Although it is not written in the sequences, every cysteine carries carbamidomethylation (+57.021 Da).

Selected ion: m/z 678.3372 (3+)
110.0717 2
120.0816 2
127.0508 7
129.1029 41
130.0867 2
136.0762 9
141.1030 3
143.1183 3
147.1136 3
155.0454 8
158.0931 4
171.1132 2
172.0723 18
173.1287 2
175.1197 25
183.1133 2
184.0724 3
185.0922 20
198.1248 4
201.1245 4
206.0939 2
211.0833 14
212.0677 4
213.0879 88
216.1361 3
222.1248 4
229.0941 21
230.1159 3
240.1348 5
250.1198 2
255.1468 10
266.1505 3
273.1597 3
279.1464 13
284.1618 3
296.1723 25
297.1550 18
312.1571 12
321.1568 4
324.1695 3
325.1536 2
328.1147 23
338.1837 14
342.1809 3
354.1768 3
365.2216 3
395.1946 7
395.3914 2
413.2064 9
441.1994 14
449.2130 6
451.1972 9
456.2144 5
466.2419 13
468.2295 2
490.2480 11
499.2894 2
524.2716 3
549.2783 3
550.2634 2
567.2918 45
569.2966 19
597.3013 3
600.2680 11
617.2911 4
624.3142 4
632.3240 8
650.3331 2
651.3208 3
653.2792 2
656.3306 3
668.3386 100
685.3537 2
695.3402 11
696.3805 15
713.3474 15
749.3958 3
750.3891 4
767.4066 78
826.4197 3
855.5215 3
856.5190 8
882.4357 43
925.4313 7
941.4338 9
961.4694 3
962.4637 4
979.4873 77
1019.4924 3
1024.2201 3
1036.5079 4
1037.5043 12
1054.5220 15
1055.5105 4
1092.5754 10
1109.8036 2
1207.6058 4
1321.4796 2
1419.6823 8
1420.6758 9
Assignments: y5 at 668.3386, int. PD at 213.0879, y6 at 767.4066, y8 at 979.4873, y4 at 567.2918, y7 at 882.4357, y1 at 175.1197, int. PDD at 328.1147, b3 at 229.0941, int. PD-28 at 185.0922, b2 at 172.0723, b11 at 1054.5220, int. PDDL at 441.1994, b3-18 at 211.0833, y2 at 338.1837, y3 at 466.2419, int. PDV at 312.1571, y8^2 at 490.2480, y9 at 1092.5754, immonium Y at 136.0762, b10 at 941.4338, y12 iso1 at 1420.6758, int. PDVT at 413.2064, b2-17 at 155.0454, y12 at 1419.6823, y3-17 at 449.2130, int. KPDD at 456.2144, b11-18 at 1036.5079, y2-17 at 321.1568, y8-17 at 962.4637, b3-17 at 212.0677, int. SK-18 at 198.1248, y10 at 1207.6058, int. VT at 201.1245, y1-17 at 158.0931, y6-18 at 749.3958, b7-17 at 597.3013, y4-18 at 549.2783, b4-18 at 324.1695, y8-18 at 961.4694, int. TQ at 230.1159, int. GI-28 at 143.1183, int. SK at 216.1361, b4 at 342.1809, int. PDDLPD at 653.2792, int. GI at 171.1132, y5-18 at 650.3331, y4-17 at 550.2634, int. VT-28 at 173.1287, b4-17 at 325.1536, int. VT-18 at 183.1133
ID: GNGIGSKPDDLPDVTTQYR
Confidence: 99%
PTMs: none | Calculated monoisotopic mass: 2031.9861 Da | Precursor error: +1.8 ppm | Bond coverage: 14 of 18 | From protein: Phospholipase B1, membrane-associated (PLB1, Q6P1J6) | Order taken from the database: G1-N2, G5-K7, P8-D9

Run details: In terms of species, the sample is from Homo sapiens. Peptide fragmentation: HCD.